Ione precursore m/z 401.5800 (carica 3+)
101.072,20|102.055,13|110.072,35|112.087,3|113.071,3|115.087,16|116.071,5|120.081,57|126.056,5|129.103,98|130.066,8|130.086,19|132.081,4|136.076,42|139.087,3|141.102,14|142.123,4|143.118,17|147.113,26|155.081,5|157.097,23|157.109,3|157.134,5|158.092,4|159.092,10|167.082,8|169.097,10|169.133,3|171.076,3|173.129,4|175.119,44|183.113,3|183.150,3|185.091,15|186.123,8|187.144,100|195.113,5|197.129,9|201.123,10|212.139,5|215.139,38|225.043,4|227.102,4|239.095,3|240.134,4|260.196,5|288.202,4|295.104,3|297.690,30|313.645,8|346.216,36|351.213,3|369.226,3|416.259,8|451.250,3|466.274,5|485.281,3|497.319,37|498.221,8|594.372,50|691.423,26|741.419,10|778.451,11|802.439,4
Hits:
  TLIPSPPPRPK (99%)
PTMs: none | Monoisotopic mass: 1201.7183 Da | Error: -0.1 ppm | Explained intensity: 49% | Protein: ADP-ribosylation factor-binding protein GGA3 (GGA3, Q9NZ52) | Protein positions: 155-165 | Measured neutral mass: 1201.718 Da | Residues whose order the peaks leave open: T1-L2, I3-P4, P8-P10
Fragment ions:
101.072,20 ?|102.055,13 ?|110.072,35 ?|112.087,3 imm. R-NH3|113.071,3 ?|115.087,16 ?|116.071,5 ?|120.081,57 ?|126.056,5 ?|129.103,98 y1-H2O|130.066,8 ?|130.086,19 y1-NH3|132.081,4 ?|136.076,42 ?|139.087,3 ?|141.102,14 ?|142.123,4 ?|143.118,17 ?|147.113,26 y1|155.081,5 ?|157.097,23 ?|157.109,3 ?|157.134,5 ?|158.092,4 ?|159.092,10 ?|167.082,8 ?|169.097,10 ?|169.133,3 ?|171.076,3 ?|173.129,4 ?|175.119,44 ?|183.113,3 ?|183.150,3 ?|185.091,15 ?|186.123,8 ?|187.144,100 a2|195.113,5 ?|197.129,9 b2-H2O|201.123,10 ?|212.139,5 ?|215.139,38 b2|225.043,4 ?|227.102,4 ?|239.095,3 ?|240.134,4 ?|260.196,5 ?|288.202,4 ?|295.104,3 ?|297.690,30 y5²⁺|313.645,8 ?|346.216,36 y6²⁺|351.213,3 internal-PPR|369.226,3 ?|416.259,8 ?|451.250,3 ?|466.274,5 ?|485.281,3 ?|497.319,37 y4|498.221,8 ?|594.372,50 y5|691.423,26 y6|741.419,10 ?|778.451,11 y7|802.439,4 ?

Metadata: Sample: Homo sapiens. Sample details: material: peripheral blood mononuclear cells; treatment: inflammatory stimulation; extract: cytoplasmic protein fraction; method: Q Exactive, shotgun LC-MS/MS. Digestion was done with trypsin. Fragmentation used: HCD.